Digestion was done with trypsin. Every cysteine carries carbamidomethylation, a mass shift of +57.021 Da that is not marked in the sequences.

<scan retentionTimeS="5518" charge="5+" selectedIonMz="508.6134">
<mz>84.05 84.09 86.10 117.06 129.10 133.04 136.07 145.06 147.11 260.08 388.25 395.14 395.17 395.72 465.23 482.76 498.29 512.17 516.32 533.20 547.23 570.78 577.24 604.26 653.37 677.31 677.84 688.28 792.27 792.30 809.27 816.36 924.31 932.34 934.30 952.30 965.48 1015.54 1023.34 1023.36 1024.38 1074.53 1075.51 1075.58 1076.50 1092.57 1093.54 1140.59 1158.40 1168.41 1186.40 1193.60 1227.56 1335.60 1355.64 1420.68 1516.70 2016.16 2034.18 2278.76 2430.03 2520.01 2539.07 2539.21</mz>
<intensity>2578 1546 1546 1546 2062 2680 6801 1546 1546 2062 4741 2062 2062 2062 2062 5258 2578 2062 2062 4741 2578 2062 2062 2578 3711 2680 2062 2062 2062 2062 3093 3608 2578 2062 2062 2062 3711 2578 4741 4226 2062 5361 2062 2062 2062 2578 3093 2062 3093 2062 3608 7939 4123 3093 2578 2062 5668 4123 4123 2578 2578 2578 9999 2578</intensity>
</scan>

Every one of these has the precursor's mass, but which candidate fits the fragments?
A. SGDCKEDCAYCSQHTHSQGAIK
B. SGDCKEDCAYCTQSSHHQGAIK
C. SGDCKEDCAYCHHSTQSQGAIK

SGDCKEDCAYCTQSSHHQGAIK, choice B. Matched b and y ions: 13 for A, 17 for B and 13 for C.

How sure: 99%
Interpreted peaks:
- imm(L/I), 86.10
- a2, 117.06
- y1-H2O, 129.10
- imm(C(cam)), 133.04
- imm(Y), 136.07
- b2, 145.06
- y1, 147.11
- b3, 260.08
- y4, 388.25
- internal CAY, 395.14
- y7++, 395.72
- y9++, 482.76
- b9++, 512.17
- y5, 516.32
- internal DCKE, 533.20
- y6, 653.37
- y12++, 677.31
- b7, 792.27
- a8, 924.31
- b8-H2O, 934.30
- b8, 952.30
- b9, 1023.36
- b9 M+1, 1024.38
- y10-H2O, 1074.53
- y10-NH3, 1075.51
- y10-NH3 M+1, 1076.50
- y10, 1092.57
- a10, 1158.40
- b10-H2O, 1168.41
- b10, 1186.40
- y11, 1193.60
- y12-H2O, 1335.60
- y13, 1516.70